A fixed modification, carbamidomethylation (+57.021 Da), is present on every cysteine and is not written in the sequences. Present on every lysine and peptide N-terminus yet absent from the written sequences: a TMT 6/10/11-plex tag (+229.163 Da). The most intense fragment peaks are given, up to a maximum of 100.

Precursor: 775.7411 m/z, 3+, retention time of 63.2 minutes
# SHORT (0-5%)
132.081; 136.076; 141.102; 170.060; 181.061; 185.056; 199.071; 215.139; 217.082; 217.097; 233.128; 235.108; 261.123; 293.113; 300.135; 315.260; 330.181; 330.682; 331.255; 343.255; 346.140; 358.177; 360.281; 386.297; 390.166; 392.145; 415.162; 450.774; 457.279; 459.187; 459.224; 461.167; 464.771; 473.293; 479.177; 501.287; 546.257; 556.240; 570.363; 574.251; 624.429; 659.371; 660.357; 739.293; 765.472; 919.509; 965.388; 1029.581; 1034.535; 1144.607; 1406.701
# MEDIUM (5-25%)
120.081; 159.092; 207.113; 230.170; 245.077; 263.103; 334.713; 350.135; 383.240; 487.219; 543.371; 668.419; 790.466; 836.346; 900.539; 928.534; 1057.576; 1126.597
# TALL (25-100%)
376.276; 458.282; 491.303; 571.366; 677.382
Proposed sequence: LDLPPYESFDELWDK [99%]
Modifications: only the fixed ones | Molecular formula: C104[13C]8H163N19[15N]2O32 | Theoretical neutral mass: 2324.1982 Da | Precursor mass error: +1.4 ppm | Bond coverage: 14 of 14 | Neutral mass: 2324.201 Da
Matched peaks: 376.276 y1, 491.303 y2, 677.382 y3, 790.466 y4, 919.509 y5, 1034.535 y6, 343.255 b1, 458.282 b2, 571.366 b3, 668.419 b4, 765.472 b5, 928.534 b6, 1057.576 b7, 1144.607 b8, 1406.701 b10, 473.293 y2-H2O, 659.371 y3-H2O, 660.357 y3-NH3, 330.682 y3-NH3++, 1126.597 b8-H2O, 315.260 a1, 543.371 a3, 900.539 a6, 1029.581 a7, 199.071 int. ES-H2O, 207.113 int. SF-CO, 217.082 int. ES, 217.097 int. SF-H2O, 233.128 int. PY-CO, 235.108 int. SF, 245.077 int. DE, 261.123 int. PY, 263.103 int. FD, 293.113 int. YE, 350.135 int. SFD, 358.177 int. PPY, 390.166 int. PYE, 392.145 int. FDE, 479.177 int. ESFD, 487.219 int. PPYE, 574.251 int. PPYES, 739.293 int. PYESFD, 120.081 Imm-F, 136.076 Imm-Y, 159.092 Imm-W, 230.170 cleaved tag

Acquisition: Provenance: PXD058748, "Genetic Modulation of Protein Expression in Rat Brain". The origin of the sample is Rattus norvegicus. Sample details: material: whole brain. Protein cleavage by trypsin. MS/MS on Orbitrap Fusion, fragmentation by HCD.